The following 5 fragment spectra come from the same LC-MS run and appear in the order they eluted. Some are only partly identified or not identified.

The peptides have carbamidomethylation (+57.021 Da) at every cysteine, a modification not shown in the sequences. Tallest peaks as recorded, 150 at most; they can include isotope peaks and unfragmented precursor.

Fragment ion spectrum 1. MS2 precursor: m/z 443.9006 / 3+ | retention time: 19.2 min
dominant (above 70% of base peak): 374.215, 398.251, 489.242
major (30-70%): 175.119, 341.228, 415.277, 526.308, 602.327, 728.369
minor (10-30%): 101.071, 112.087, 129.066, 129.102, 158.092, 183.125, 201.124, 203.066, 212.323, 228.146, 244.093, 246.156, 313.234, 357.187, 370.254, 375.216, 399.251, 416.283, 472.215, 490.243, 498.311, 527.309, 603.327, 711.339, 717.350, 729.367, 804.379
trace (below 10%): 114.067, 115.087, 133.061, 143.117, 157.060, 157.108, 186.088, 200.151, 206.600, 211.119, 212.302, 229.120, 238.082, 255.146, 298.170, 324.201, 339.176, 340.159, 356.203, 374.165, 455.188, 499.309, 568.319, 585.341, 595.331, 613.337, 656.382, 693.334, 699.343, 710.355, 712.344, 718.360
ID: R(me)AVGQSDLDQAR
Confidence: tentative, 40%
Next best: something else (tentative, 60%)
Observed mass: 1328.680 Da
Fragment assignments: 101.071 = imm. Q, 112.087 = imm. R-NH3, 157.108 = y1-H2O, 158.092 = y1-NH3, 175.119 = y1, 186.088 = internal GQ, 201.124 = internal DL-CO, 203.066 = internal SD, 228.146 = y2-H2O, 229.120 = internal DL, 244.093 = internal DQ, 246.156 = y2, 255.146 = b5-NH3 2+, 298.170 = b6-H2O 2+, 313.234 = a3, 324.201 = b3-NH3, 341.228 = b3, 356.203 = y3-H2O, 357.187 = y3-NH3, 370.254 = a4, 374.215 = y3, 375.216 = y3 M+1, 398.251 = b4, 399.251 = b4 M+1, 472.215 = y4-NH3, 489.242 = y4, 490.243 = y4 M+1, 498.311 = a5, 526.308 = b5, 527.309 = b5 M+1, 595.331 = b6-H2O, 602.327 = y5, 603.327 = y5 M+1, 613.337 = b6, 699.343 = y6-H2O, 710.355 = b7-H2O, 711.339 = b7-NH3, 712.344 = b7-NH3 M+1, 717.350 = y6, 718.360 = y6 M+1, 728.369 = b7, 729.367 = b7 M+1, 804.379 = y7

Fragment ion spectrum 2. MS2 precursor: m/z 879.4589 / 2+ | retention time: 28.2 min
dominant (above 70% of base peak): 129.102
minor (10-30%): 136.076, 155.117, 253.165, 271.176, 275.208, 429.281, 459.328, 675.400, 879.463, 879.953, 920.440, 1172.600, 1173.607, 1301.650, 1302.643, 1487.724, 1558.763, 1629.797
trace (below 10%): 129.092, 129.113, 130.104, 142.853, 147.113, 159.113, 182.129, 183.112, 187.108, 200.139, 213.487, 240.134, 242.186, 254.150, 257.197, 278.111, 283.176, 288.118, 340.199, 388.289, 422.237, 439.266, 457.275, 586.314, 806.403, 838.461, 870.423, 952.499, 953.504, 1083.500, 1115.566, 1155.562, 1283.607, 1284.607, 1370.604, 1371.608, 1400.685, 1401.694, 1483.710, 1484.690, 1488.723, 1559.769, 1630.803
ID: none found
Observed mass: 1756.903 Da

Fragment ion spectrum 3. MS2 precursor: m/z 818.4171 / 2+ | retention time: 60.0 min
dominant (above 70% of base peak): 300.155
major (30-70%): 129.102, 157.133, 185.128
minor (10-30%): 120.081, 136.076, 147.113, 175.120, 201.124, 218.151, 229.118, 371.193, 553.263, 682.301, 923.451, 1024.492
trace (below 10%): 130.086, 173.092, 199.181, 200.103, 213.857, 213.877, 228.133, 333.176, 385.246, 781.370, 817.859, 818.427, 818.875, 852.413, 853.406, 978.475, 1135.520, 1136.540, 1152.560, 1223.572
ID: ALDLAQTAAVEGYN(deam)AK
Confidence: confident, 99%
Chemical formula: C71H114N18O26 | Matched intensity: 80% | Bond coverage: 13 of 15 | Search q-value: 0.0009 | Observed mass: 1634.820 Da
Fragment assignments: 129.102 = y1-H2O, 130.086 = y1-NH3, 136.076 = imm. Y, 147.113 = y1, 157.133 = a2, 173.092 = internal TA, 185.128 = b2, 200.103 = internal AQ, 201.124 = y2-NH3, 218.151 = y2, 229.118 = internal LD, 300.155 = b3, 333.176 = y3, 371.193 = internal AAVE, 553.263 = y5, 682.301 = y6, 781.370 = y7, 852.413 = y8, 923.451 = y9, 1024.492 = y10, 1135.520 = y11-NH3, 1152.560 = y11, 1223.572 = y12

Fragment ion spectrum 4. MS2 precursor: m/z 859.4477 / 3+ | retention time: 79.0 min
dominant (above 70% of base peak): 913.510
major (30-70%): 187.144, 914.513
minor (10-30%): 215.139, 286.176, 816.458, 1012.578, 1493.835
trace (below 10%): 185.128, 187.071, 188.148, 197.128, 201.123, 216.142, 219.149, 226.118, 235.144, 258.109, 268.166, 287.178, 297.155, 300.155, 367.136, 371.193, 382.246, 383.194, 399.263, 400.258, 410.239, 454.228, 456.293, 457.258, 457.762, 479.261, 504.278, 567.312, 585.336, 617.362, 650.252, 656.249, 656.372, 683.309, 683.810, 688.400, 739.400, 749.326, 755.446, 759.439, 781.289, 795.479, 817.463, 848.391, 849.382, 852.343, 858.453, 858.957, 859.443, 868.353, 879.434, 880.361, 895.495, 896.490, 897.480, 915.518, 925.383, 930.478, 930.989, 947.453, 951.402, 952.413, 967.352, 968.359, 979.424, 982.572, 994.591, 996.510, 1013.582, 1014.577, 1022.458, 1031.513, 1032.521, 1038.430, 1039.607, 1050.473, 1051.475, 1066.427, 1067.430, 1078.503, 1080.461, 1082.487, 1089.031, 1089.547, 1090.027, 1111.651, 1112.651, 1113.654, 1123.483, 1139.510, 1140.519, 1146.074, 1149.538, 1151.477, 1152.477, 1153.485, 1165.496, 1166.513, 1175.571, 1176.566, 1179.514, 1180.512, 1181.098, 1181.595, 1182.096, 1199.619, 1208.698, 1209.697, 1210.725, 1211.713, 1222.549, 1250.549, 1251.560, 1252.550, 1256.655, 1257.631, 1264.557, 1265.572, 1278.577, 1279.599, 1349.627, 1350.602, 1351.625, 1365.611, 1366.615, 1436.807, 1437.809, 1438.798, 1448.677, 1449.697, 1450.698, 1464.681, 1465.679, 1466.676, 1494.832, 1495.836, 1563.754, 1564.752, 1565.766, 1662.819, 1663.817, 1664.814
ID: TIALDAMGGDHGPEVVVPGAALSLER isolated at M+1
Confidence: confident, 99%
Chemical formula: C111H183N31O37S | Matched intensity: 70% | Bond coverage: 16 of 25 | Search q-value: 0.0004 | Observed mass: 2575.321 Da (M+1 peak)
Fragment assignments: 185.128 = internal IA, 187.071 = internal DA, 187.144 = a2, 188.148 = a2 M+1, 197.128 = b2-H2O, 201.123 = internal LS, 215.139 = b2, 216.142 = b2 M+1, 226.118 = internal PGA, 268.166 = b3-H2O, 286.176 = b3, 287.178 = b3 M+1, 297.155 = internal PGAA, 300.155 = internal ALD, 367.136 = internal GGDH, 371.193 = internal ALDA, 383.194 = internal GPEV, 399.263 = b4, 410.239 = internal PGAAL, 457.258 = y9 2+, 457.762 = y9 2+ M+1, 504.278 = y4, 567.312 = b6-H2O, 617.362 = y5, 683.309 = b14 2+, 683.810 = b14 2+ M+1, 688.400 = y6, 759.439 = y7, 816.458 = y8, 817.463 = y8 M+1, 895.495 = y9-H2O, 896.490 = y9-NH3, 913.510 = y9, 914.513 = y9 M+1, 915.518 = y9 M+2, 930.478 = y19 2+, 1012.578 = y10, 1013.582 = y10 M+1, 1014.577 = y10 M+2, 1031.513 = y21 2+, 1082.487 = b11, 1089.031 = y22 2+, 1111.651 = y11, 1112.651 = y11 M+1, 1113.654 = y11 M+2, 1139.510 = b12, 1140.519 = b12 M+1, 1181.098 = y24 2+, 1181.595 = y24 2+ M+1, 1182.096 = y24 2+ M+2, 1210.725 = y12, 1365.611 = b14, 1366.615 = b14 M+1, 1436.807 = y14, 1437.809 = y14 M+1, 1464.681 = b15, 1465.679 = b15 M+1, 1466.676 = b15 M+2, 1493.835 = y15, 1494.832 = y15 M+1, 1495.836 = y15 M+2, 1563.754 = b16, 1564.752 = b16 M+1, 1565.766 = b16 M+2, 1662.819 = b17, 1663.817 = b17 M+1, 1664.814 = b17 M+2

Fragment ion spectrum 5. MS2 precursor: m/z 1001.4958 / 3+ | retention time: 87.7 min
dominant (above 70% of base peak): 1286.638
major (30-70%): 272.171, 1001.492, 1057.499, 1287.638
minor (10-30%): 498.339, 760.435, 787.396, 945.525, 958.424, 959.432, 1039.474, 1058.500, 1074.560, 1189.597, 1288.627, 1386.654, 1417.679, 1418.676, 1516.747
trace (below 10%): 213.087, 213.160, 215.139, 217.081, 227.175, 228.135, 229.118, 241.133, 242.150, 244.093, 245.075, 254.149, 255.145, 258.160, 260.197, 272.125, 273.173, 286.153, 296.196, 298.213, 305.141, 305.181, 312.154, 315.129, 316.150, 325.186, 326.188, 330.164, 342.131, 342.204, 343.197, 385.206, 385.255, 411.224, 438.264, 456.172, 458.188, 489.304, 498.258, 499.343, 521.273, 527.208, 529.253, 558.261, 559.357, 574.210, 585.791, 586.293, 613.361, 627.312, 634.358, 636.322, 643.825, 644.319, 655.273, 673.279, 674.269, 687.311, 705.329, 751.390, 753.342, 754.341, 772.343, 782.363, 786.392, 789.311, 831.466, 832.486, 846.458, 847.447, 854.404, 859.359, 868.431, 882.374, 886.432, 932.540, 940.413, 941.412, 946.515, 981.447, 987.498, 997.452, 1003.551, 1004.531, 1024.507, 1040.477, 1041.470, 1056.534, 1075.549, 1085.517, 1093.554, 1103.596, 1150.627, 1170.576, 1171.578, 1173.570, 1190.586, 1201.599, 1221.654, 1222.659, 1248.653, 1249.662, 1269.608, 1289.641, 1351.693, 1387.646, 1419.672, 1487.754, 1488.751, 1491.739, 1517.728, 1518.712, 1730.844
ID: WVSQGEGDVVITDVVMPDENAFDLIPR isolated at M+1
Confidence: confident, 99%
Chemical formula: C133H205N33O44S | Matched intensity: 66% | Bond coverage: 21 of 26 | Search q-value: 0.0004 | Observed mass: 3001.466 Da (M+1 peak)
Fragment assignments: 213.087 = internal PD, 213.160 = internal VI, 215.139 = internal IT, 217.081 = internal TD, 227.175 = internal LI, 229.118 = internal DL, 244.093 = internal EN, 245.075 = internal DE, 255.145 = y2-NH3, 258.160 = a2, 272.125 = internal GDV, 272.171 = y2, 273.173 = y2 M+1, 286.153 = b2, 312.154 = internal ITD-H2O, 315.129 = internal QGE, 316.150 = internal TDV, 330.164 = internal ITD, 342.131 = internal PDE, 342.204 = internal DLI, 385.255 = y3, 456.172 = internal PDEN, 498.339 = y4, 499.343 = y4 M+1, 527.208 = internal PDENA, 558.261 = b5, 586.293 = y10-H2O 2+, 613.361 = y5, 643.825 = y11 2+, 687.311 = b6, 760.435 = y6, 831.466 = y7, 859.359 = b8, 940.413 = b9-H2O, 941.412 = b9-H2O M+1, 945.525 = y8, 958.424 = b9, 959.432 = b9 M+1, 1039.474 = b10-H2O, 1040.477 = b10-H2O M+1, 1056.534 = y9-H2O, 1057.499 = b10, 1058.500 = b10 M+1, 1074.560 = y9, 1170.576 = b11, 1171.578 = y10-H2O, 1189.597 = y10, 1269.608 = y11-NH3, 1286.638 = y11, 1287.638 = y11 M+1, 1386.654 = b13, 1387.646 = b13 M+1, 1417.679 = y12, 1418.676 = y12 M+1, 1419.672 = y12 M+2, 1516.747 = y13, 1730.844 = y15

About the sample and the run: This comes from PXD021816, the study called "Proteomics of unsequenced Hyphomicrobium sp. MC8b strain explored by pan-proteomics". The sample was prepared from Hyphomicrobium sp. MC8b. Sample conditions: strain: MC8b; material: cells; medium: mineral minimal medium; time: exponential phase; genome: PRJEB40967. Digestion: trypsin. Spectra from Q Exactive HF.